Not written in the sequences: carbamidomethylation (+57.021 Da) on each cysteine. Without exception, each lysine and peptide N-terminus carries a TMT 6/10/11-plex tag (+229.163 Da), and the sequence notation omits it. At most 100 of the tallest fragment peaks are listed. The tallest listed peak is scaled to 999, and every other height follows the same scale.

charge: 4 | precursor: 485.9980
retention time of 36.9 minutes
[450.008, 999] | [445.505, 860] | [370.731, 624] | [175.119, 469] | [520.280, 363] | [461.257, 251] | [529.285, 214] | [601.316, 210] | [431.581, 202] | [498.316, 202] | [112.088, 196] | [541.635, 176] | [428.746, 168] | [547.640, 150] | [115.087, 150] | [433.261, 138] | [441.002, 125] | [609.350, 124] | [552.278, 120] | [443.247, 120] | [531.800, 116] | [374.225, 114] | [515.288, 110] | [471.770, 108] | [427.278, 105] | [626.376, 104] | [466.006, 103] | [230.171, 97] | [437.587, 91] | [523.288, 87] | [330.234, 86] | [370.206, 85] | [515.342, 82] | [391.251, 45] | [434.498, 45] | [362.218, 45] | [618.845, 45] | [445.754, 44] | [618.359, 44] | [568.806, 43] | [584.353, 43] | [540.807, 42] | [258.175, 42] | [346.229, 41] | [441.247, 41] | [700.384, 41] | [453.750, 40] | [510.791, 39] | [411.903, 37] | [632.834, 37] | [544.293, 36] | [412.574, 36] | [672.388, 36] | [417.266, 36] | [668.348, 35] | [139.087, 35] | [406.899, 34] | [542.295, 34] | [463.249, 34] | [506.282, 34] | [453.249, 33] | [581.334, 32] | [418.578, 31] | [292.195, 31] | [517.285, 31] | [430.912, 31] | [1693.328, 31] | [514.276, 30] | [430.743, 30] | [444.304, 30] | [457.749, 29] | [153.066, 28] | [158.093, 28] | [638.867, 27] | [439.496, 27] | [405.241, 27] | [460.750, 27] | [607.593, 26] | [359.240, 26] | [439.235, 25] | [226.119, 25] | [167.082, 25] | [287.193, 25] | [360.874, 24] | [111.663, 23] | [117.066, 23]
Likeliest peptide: GSSM[+15.9949]GVRNS[+79.9663]PQALRR
Reliability: almost certain
Close rivals: none
Calculated mass: 1939.9614 Da | Mass error: +0.8 ppm | Residues the ladder does not order: M4-R7, N8-S9, P10-Q11, L13-R14
Annotation: 175.12 (y1), 444.30 (y3), 515.34 (y4), 258.18 (y4++), 370.73 (y6++), 287.19 (b1), 374.23 (b2), 461.26 (b3), 460.75 (b7++), 158.09 (y1-NH3), 427.28 (y3-NH3), 498.32 (y4-NH3), 626.38 (y5-NH3), 362.22 (y6-NH3++), 405.24 (y7-H3PO4++), 618.36 (y11-H3PO4++), 443.25 (b3-H2O), 544.29 (b4-CH4SO), 601.32 (b5-CH4SO), 700.38 (b6-CH4SO), 552.28 (b9-H3PO4++), 346.23 (a2), 433.26 (a3), 112.09 (immonium R-NH3), 230.17 (cleaved tag)

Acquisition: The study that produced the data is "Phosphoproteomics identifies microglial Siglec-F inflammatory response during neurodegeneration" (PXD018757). Material from Mus musculus was analysed. Experimental condition: method: TMT labelled, phosphopeptide enrichment, LC-MS/MS. Digestion protease: trypsin. Frag. method: HCD.